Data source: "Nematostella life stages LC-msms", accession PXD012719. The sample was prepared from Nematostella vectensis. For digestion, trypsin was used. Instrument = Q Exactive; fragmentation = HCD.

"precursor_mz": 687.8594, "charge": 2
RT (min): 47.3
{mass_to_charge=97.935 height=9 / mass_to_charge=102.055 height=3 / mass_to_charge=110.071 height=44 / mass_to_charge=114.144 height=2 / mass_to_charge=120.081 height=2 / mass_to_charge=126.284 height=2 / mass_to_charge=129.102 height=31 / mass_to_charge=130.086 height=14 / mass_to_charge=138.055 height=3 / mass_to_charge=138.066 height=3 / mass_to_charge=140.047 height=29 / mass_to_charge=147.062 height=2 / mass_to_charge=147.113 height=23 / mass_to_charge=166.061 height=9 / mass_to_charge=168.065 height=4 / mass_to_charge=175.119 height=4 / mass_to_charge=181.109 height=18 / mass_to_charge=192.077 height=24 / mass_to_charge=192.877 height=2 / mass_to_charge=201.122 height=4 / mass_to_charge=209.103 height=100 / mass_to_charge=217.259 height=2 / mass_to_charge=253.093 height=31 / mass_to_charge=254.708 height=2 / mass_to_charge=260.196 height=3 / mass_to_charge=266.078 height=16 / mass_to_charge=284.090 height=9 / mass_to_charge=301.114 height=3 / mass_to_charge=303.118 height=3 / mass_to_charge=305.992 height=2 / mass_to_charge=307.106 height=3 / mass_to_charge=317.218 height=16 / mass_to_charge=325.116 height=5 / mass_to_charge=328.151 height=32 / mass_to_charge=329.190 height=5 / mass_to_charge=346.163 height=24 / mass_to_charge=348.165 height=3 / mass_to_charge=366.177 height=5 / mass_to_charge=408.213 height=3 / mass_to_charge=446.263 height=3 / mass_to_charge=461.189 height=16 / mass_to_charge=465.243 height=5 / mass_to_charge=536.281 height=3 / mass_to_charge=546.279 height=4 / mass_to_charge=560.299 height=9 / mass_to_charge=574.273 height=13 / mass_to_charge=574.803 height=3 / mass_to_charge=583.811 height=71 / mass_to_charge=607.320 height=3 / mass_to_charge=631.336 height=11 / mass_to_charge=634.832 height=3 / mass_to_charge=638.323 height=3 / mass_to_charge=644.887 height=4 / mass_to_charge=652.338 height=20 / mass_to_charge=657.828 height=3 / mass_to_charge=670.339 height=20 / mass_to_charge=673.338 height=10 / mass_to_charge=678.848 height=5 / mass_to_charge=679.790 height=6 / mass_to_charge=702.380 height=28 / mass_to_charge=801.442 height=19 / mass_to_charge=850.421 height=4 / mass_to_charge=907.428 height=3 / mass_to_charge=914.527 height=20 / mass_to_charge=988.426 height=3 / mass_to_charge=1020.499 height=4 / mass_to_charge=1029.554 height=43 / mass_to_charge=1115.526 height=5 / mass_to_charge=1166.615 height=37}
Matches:
#1 AHHDLVAANEGIK - 99%
Mass error: -0.7 ppm | Matched intensity: 76% | Cleavages seen: 12 of 12 | Organism: Nematostella vectensis | Neutral mass: 1373.704 Da
Peak annotations:
209.103,b2
583.811,y11(2+)
110.071,Imm-H
1029.554,y10
1166.615,y11
328.151,b3-18
129.102,y1-18
253.093,internal HD
702.380,y7
346.163,b3
147.113,y1
652.338,y12(2+)
914.527,y9
801.442,y8
181.109,a2
317.218,y3
461.189,b4
130.086,y1-17
574.273,b5
631.336,y6
673.338,b6
560.299,y5
465.243,internal HDLV
678.848,precursor-18(2+)
366.177,internal HDL
1115.526,b11
546.279,a5
446.263,y4
260.196,y2
102.055,Imm-E
301.114,internal NEG
574.803,y11-18(2+)
408.213,b8(2+)